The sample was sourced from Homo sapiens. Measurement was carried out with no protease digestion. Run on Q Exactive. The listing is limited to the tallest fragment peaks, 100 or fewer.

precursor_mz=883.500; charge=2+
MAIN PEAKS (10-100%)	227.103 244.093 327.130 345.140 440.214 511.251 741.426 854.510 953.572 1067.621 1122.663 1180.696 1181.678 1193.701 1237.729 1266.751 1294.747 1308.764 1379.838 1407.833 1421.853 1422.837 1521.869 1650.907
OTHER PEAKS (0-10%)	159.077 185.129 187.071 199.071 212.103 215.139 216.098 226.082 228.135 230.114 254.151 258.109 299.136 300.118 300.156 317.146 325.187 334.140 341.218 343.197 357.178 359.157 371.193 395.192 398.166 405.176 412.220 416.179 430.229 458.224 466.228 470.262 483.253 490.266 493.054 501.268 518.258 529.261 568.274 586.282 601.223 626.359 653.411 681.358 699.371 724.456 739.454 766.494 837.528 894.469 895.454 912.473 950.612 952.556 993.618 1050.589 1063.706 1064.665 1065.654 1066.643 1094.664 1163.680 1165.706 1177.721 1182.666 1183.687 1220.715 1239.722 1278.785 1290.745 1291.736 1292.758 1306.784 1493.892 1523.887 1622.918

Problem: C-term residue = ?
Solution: Proline, symbol P.

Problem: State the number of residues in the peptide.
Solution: It contains 17 residues.

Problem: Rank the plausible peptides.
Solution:
  DAGTIAGLNVLRIINEP	0.99

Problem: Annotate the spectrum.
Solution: 359.16 y3, 741.43 y6, 854.51 y7, 953.57 y8, 1067.62 y9, 1180.70 y10, 1237.73 y11, 1308.76 y12, 1421.85 y13, 187.07 b2, 244.09 b3, 345.14 b4, 458.22 b5, 529.26 b6, 586.28 b7, 699.37 b8, 912.47 b10, 1294.75 b13, 1407.83 b14, 1521.87 b15, 1650.91 b16, 227.10 y2-H2O, 1050.59 y9-NH3, 1163.68 y10-NH3, 1290.75 y12-H2O, 1291.74 y12-NH3, 226.08 b3-H2O, 327.13 b4-H2O, 440.21 b5-H2O, 511.25 b6-H2O, 568.27 b7-H2O, 681.36 b8-H2O, 894.47 b10-H2O, 895.45 b10-NH3, 159.08 a2, 216.10 a3, 317.15 a4, 430.23 a5, 501.27 a6, 1266.75 a13, 1379.84 a14, 1622.92 a16, 185.13 IA internal, 212.10 AGT-H2O internal, 215.14 TI internal, 228.14 LN internal, 230.11 AGT internal, 341.22 IIN internal, 343.20 AGTI internal, 357.18 INE internal, 470.26 IINE internal

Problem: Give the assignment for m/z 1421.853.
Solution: The annotation at m/z 1421.853 is y13, which stands for the last 13 residues (IAGLNVLRIINEP), charge 1+.

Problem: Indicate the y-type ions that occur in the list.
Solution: y3, y6, y7, y8, y9, y10, y11, y12 and y13.

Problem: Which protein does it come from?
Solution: Heat shock cognate 71 kDa protein (HSPA8, P11142), residues 160 to 176.

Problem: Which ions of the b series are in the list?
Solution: b2, b3, b4, b5, b6, b7, b8, b10, b13, b14, b15 and b16.